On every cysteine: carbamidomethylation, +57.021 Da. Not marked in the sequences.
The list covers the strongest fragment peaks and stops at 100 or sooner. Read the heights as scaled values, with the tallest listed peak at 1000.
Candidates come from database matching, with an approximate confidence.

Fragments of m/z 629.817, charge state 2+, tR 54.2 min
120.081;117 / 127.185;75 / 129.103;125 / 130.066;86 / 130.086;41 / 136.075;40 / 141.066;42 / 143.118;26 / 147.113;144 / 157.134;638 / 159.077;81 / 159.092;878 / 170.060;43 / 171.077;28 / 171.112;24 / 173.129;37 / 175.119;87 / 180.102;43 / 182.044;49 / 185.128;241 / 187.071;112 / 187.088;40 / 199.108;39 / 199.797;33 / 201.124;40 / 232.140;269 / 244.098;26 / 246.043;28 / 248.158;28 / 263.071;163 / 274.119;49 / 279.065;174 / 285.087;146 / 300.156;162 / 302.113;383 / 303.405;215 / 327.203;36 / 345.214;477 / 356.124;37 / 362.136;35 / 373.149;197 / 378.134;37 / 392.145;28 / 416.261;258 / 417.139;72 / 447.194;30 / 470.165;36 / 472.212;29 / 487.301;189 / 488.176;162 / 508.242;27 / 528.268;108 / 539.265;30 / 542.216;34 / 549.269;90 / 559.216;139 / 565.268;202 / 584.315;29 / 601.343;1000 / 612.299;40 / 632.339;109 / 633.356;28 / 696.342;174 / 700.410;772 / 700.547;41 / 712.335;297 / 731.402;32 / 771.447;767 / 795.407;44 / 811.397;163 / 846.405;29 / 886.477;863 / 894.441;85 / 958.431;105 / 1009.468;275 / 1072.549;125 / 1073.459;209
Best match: ADWDAVNAAIGR (45%); or ADWDAVNAALGR (45%)
Measured neutral mass: 1257.619 Da
Ions assigned (first sequence): 601.343 y6 | 159.092 W immonium | 886.477 y9 | 700.410 y7 | 771.447 y8 | 157.134 internal-AI-CO | 302.113 internal-DW | 1009.468 b10-H2O | 232.140 y2 | 416.261 y4 | 185.128 internal-AI | 373.149 b3 | 487.301 y5 | 488.176 b4 | 559.216 b5 | 1072.549 y10 | 187.071 b2 | 528.268 y10-NH3^2+ | 175.119 y1 | 159.077 a2 | 417.139 internal-DWD | 274.119 internal-DW-CO | 470.165 b4-H2O | 584.315 y6-NH3 | 143.118 internal-AV-CO | 171.112 internal-AV

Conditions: The protein sample was treated with trypsin for digestion. Fragmentation method: HCD.